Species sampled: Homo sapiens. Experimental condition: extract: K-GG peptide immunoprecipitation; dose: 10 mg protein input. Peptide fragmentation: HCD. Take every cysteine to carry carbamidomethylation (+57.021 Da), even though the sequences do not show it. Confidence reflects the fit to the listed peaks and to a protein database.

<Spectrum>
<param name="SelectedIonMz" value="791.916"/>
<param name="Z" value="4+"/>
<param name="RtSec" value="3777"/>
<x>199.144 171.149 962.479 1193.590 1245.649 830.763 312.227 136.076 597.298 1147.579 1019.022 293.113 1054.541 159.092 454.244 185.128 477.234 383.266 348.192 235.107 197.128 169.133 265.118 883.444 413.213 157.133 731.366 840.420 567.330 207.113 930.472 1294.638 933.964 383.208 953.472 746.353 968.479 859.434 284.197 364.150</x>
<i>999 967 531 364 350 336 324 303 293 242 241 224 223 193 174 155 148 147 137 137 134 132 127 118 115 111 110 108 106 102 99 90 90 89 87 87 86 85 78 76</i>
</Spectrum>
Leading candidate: VVLAYEPVWAIGTGKTATPQQAQ[+0.9840]EVHEKL
Estimated confidence: uncertain
Lower-ranked matches: VVLAYEPVWAIGTGKTATPQ[+0.9840]QAQEVHEKL, outside chance; VVLAYEPVWAIGTGKTATPQQ[+0.9840]AQEVHEKL, outside chance
Source protein: Triosephosphate isomerase (TPI1, P60174); Measured neutral mass: 3163.635 Da
What each peak is, assuming the first: y7 = 883.444, y17^2 = 933.964, y18^2 = 962.479, y19^2 = 1019.022, y20^2 = 1054.541, y21^2 = 1147.579, y23^2 = 1245.649, y23^3 = 830.763, b2 = 199.144, b3 = 312.227, b4 = 383.266, y10-NH3 = 1193.590, y10-NH3^2 = 597.298, y13-H2O^2 = 731.366, y18-H2O^2 = 953.472, a2 = 171.149, LA-CO internal = 157.133, PV-CO internal = 169.133, LA internal = 185.128, PV internal = 197.128, AY-CO internal = 207.113, AY internal = 235.107, YE-CO internal = 265.118, YE internal = 293.113, AYE internal = 364.150, Imm-Y = 136.076, Imm-W = 159.092